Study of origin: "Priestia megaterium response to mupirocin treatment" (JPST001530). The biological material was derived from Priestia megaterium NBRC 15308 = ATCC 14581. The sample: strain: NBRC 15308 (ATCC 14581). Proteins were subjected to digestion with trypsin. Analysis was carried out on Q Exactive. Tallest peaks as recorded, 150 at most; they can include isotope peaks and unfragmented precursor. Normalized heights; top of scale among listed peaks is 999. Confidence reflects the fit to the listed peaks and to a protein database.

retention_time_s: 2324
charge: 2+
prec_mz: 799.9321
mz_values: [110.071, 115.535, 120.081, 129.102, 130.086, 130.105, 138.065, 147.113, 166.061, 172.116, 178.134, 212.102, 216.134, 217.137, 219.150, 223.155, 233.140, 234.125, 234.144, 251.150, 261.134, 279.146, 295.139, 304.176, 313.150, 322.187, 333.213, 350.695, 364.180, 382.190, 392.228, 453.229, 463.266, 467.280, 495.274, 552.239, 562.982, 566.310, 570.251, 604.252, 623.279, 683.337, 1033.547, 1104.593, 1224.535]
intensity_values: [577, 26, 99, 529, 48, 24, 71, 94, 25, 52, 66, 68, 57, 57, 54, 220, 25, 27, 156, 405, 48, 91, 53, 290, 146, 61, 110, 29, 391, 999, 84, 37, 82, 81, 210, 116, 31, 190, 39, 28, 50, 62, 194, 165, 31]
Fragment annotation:
147.11 y1
234.14 y2
333.21 y3
1033.55 y10
1104.59 y11
382.19 b3
495.27 b4
566.31 b5
129.10 y1-H2O
130.09 y1-NH3
216.13 y2-H2O
364.18 b3-H2O
217.14 a2
467.28 a4
212.10 PN internal
223.16 IH-CO internal
251.15 IH internal
295.14 PNT-H2O internal
313.15 PNT internal
322.19 HLA internal
110.07 imm(H)
130.11 y1-H2O 13C
Plausible peptides:
* MIHLAPNTSSTIVSK | 0.90
Modifications: none
Chemical formula: C69H119N19O22S
Theoretical neutral mass: 1597.8498 Da
Precursor error: -0.1 ppm
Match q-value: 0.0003
Stretches of unproven order: M1-H3, P6-I12